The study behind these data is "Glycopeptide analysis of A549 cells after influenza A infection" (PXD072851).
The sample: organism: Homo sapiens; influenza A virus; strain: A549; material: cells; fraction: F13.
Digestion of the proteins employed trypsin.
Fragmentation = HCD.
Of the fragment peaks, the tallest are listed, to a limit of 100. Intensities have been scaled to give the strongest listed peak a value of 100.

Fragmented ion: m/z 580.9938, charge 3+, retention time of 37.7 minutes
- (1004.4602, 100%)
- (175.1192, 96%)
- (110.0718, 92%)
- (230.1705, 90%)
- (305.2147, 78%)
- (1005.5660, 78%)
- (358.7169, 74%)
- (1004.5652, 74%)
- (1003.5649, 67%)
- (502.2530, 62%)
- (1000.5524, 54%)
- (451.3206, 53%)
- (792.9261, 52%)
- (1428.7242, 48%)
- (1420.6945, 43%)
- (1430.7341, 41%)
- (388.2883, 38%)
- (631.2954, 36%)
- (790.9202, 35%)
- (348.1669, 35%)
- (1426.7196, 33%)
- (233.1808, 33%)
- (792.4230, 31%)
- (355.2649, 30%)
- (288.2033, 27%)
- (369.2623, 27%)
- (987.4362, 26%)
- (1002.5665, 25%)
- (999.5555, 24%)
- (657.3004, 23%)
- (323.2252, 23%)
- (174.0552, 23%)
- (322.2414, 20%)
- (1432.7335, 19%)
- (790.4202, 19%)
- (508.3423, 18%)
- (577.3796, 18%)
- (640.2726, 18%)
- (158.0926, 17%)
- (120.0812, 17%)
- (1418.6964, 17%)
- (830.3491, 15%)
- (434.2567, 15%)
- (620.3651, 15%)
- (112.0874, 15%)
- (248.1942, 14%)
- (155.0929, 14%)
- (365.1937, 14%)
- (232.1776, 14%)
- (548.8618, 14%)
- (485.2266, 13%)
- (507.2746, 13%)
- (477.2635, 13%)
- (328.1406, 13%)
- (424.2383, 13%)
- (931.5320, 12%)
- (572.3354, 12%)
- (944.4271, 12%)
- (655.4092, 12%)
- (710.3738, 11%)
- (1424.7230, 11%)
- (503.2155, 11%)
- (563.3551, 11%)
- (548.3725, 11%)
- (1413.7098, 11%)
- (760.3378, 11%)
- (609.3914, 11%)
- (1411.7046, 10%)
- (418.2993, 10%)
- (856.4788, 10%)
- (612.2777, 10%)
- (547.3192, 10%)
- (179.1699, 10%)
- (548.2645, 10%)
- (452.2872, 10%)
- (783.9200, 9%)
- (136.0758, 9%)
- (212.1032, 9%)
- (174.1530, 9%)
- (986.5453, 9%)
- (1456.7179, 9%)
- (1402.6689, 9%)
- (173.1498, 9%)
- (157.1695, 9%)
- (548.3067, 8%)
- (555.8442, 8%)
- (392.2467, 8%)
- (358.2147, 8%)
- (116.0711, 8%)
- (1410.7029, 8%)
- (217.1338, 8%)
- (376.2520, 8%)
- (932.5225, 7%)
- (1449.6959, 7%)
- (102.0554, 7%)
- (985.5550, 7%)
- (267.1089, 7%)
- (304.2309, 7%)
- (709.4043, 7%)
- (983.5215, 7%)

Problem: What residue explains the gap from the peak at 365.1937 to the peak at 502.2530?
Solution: Gap: 137.0593 | Match: histidine (H) | Residue mass: 137.0589

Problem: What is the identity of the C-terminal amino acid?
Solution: Arginine [R].

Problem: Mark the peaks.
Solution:
y1 +R	175.1192
y2 +W(kyn)	365.1937
y3 +H	502.2530
y4 +E	631.2954
y5 +E	760.3378
y7 +PF	1004.4602
b1^2+ +(tmtpro)-K(tmtpro)	369.2623
b4^2+ +PFE	555.8442
b5^2+ +E	620.3651
y1-17	158.0926
y2-17	348.1669
y3-17	485.2266
y7-17	987.4362
internal-PFEE	503.2155
internal-PFEEH	640.2726
internal-PFEEHW(kyn)	830.3491
Imm-E	102.0554
Imm-H	110.0718
Imm-R-17	112.0874
Imm-F	120.0812
intact tag	305.2147

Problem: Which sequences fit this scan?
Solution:
#1 (tmtpro)-K(tmtpro)PFEEHW(kyn)R, probability 90%

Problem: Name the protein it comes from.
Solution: Succinate dehydrogenase [ubiquinone] flavoprotein subunit, mitochondrial (SDHA, P31040, Homo sapiens), residues 616 to 623.